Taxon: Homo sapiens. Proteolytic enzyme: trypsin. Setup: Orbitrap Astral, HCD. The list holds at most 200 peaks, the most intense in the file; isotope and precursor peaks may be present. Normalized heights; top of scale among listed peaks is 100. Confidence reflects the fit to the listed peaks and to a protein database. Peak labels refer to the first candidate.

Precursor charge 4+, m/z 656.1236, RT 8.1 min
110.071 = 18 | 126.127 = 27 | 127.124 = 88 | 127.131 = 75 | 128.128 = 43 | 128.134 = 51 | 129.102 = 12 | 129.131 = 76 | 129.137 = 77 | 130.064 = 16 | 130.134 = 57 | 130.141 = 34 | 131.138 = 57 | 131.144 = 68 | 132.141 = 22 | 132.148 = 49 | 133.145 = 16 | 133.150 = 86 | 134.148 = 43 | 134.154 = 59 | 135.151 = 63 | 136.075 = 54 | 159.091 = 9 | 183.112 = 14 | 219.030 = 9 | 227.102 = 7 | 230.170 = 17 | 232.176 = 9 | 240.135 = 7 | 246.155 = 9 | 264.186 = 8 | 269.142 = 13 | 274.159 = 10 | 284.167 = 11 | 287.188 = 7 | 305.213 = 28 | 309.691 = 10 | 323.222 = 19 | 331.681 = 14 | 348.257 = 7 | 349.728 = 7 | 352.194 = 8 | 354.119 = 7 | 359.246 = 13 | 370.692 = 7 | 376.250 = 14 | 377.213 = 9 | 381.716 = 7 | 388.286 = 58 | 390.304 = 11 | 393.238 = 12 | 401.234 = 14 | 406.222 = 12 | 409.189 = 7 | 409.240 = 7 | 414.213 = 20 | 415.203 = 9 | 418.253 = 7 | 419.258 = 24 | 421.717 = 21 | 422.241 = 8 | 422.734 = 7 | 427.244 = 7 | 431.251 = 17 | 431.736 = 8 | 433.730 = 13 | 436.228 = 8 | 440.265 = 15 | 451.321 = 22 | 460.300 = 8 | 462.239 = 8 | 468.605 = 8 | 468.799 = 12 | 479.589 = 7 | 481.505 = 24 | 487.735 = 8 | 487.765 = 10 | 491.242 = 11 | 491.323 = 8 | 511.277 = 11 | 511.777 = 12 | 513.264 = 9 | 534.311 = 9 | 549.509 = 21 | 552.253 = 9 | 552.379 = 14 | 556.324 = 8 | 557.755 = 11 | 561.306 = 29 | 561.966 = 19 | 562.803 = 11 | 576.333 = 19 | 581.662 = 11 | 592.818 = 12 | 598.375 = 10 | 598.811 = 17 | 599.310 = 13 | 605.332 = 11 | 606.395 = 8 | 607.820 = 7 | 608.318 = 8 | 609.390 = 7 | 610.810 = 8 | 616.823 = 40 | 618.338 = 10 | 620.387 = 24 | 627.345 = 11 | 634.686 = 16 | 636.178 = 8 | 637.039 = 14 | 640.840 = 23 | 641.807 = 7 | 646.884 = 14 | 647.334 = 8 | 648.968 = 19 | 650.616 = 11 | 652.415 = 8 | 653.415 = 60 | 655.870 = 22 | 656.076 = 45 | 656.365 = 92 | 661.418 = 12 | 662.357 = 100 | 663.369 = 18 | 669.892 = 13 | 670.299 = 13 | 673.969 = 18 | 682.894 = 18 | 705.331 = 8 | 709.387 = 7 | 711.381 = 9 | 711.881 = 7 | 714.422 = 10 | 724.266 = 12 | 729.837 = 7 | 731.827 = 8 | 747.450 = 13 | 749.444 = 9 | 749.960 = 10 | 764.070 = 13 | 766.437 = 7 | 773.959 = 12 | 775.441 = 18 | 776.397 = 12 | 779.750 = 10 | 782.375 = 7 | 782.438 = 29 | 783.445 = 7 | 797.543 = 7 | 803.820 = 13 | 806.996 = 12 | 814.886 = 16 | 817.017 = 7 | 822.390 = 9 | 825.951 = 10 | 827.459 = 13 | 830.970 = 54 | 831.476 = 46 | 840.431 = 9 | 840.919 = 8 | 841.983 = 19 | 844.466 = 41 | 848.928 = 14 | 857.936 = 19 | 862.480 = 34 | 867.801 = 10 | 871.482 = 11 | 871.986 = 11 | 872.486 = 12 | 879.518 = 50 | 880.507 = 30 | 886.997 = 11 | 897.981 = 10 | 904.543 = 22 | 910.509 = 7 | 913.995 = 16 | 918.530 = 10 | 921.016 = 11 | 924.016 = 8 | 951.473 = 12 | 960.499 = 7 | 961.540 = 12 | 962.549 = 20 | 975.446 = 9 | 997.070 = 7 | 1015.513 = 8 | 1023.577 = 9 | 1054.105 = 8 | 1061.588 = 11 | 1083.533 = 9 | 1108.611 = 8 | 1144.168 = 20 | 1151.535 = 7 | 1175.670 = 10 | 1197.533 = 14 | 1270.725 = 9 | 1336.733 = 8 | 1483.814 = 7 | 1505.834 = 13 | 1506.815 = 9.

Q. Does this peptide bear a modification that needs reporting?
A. Yes, namely a TMTpro tag on the N-terminus, a TMTpro tag on K10 and a TMTpro tag on K15.

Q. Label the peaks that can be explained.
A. 451.321 (y1) | 653.415 (y3) | 879.518 (y5) | 440.265 (y5^2+) | 749.444 (y8^2+) | 830.970 (y9^2+) | 880.507 (y10^2+) | 924.016 (y11^2+) | 419.258 (b1) | 605.332 (b2) | 662.357 (b3) | 775.441 (b4) | 862.480 (b5) | 961.540 (b6) | 431.251 (y5-18^2+) | 844.466 (b5-18) | 747.450 (a4) | 782.438 (int. YADK(+304.21)) | 136.075 (Imm-Y) | 159.091 (Imm-W) | 305.213 (intact tag) | 126.127 (reporter ion) | 127.124 (reporter ion) | 127.131 (reporter ion) | 128.128 (reporter ion) | 128.134 (reporter ion) | 129.131 (reporter ion) | 129.137 (reporter ion) | 130.134 (reporter ion) | 130.141 (reporter ion) | 131.138 (reporter ion) | 131.144 (reporter ion) | 132.141 (reporter ion) | 132.148 (reporter ion) | 133.145 (reporter ion) | 133.150 (reporter ion) | 134.148 (reporter ion) | 134.154 (reporter ion) | 135.151 (reporter ion) | 783.445 (int. YADK(+304.21) isotope) | 831.476 (y9^2+ isotope)

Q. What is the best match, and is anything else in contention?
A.
  (+304.21)-NWGLSVYADK(+304.21)PETTK(+304.21), probability 0.99

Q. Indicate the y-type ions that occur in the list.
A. y1, y3, y5, y8, y9, y10 and y11.

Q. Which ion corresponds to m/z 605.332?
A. The identity of the m/z 605.332 peak is b2: the first 2 residues (NW), charge 1+.

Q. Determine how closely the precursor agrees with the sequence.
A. By calculation the m/z is 656.1243, which means an error of -1.1 ppm.

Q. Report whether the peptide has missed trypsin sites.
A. None were missed.